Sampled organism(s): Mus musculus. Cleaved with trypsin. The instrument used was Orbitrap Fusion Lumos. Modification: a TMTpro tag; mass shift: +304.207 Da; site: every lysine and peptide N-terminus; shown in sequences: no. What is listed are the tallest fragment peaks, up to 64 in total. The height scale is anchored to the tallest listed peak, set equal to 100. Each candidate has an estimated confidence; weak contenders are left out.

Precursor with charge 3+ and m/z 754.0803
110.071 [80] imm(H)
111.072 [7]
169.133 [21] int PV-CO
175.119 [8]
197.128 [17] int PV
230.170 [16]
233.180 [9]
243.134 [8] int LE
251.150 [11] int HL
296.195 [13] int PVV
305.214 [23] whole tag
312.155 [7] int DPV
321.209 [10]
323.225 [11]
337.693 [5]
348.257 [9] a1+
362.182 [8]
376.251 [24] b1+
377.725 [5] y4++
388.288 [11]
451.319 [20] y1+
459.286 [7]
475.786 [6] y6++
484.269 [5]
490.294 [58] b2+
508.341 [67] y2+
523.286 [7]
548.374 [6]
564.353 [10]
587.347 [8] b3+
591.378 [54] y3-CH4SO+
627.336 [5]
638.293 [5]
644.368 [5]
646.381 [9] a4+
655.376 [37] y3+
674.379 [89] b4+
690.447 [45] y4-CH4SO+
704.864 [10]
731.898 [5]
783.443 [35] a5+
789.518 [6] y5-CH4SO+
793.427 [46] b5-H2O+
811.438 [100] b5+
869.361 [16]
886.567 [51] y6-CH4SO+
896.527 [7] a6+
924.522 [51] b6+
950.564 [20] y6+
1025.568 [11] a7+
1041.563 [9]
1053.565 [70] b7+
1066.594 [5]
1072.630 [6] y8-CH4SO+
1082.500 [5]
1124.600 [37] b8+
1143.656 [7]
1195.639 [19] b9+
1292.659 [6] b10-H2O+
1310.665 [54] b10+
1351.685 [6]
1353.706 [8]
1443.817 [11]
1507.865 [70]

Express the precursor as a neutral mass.
2259.219 Da, from (m/z − 1.00728) × 3.

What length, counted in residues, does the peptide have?
The peptide is 16 residues long.

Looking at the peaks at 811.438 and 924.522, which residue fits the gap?
Spacing 113.084 -> leucine or isoleucine (L/I), residue mass 113.084.

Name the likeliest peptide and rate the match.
{"ANPSHLEAADPVVM(ox)GK": 0.99}

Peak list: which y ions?
y1, y2, y3, y4 and y6.

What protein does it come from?
2-oxoglutarate dehydrogenase complex component E1 (Ogdh, Q60597), residues 372 to 387.

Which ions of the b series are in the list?
b1, b2, b3, b4, b5, b6, b7, b8, b9 and b10.

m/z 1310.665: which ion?
The annotation at m/z 1310.665 is b10+, which stands for the first 10 residues (ANPSHLEAAD), charge 1+.